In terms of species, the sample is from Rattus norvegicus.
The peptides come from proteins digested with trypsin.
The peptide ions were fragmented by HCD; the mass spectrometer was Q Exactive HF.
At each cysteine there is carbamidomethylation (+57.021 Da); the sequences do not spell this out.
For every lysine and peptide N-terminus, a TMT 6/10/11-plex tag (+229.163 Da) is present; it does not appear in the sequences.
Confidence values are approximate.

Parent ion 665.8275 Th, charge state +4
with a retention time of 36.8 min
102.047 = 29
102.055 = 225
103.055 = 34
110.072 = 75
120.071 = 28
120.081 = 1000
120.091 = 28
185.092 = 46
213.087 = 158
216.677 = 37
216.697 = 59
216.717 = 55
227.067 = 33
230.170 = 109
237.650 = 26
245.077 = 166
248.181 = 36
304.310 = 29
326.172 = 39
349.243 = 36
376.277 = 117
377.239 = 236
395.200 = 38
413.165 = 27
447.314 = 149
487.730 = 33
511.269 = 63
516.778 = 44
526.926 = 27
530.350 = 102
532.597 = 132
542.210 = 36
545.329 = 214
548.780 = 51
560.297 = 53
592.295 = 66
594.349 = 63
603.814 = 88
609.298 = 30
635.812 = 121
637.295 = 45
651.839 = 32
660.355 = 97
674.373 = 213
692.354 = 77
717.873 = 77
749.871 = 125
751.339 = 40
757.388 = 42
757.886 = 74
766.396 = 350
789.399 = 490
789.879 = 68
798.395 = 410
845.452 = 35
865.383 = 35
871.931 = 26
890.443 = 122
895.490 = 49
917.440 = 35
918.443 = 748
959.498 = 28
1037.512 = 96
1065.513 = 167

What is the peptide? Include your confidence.
FPAEDEFPDLSSHNNHM(+15.99)AK
Certainty: 99%
Other possibilities: none close

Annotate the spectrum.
{"immonium F": 120.081, "b6": 918.443, "b5": 789.399, "y12(2+)": 798.395, "y12-64(2+)": 766.396, "b1": 377.239, "immonium E": 102.055, "b3": 545.329, "b4": 674.373, "b7": 1065.513, "internal-ED": 245.077, "internal-PD": 213.087, "y2": 447.314, "y12(3+)": 532.597, "y11(2+)": 749.871, "a6": 890.443, "y9(2+)": 635.812, "y1": 376.277, "tag ion": 230.170, "y3-64": 530.350, "y10-64(2+)": 660.355, "a7": 1037.512, "y9-64(2+)": 603.814, "y10(2+)": 692.354, "y11-64(2+)": 717.873, "immonium H": 110.072, "y12-17(2+)": 789.879, "y8(2+)": 592.295, "y3": 594.349, "y8-64(2+)": 560.297, "y7(2+)": 548.780, "y6-64": 895.490, "internal-PD-28": 185.092, "internal-PDLSSH": 637.295, "y7-64(2+)": 516.778, "internal-PDL": 326.172, "y8(3+)": 395.200, "a1": 349.243, "internal-PAEDE": 542.210, "y5": 845.452, "internal-ED-18": 227.067, "y6": 959.498, "internal-PAED": 413.165, "y13(2+)": 871.931}

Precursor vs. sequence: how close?
theoretical_mz=665.8258; error=+2.5 ppm.

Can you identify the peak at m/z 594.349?
Peak at m/z 594.349, assigned y3: the last 3 residues (MAK), charge 1+.

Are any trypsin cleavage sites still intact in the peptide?
Zero missed sites.

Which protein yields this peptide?
Creatine kinase B-type (Ckb, P07335), residues 14 to 32.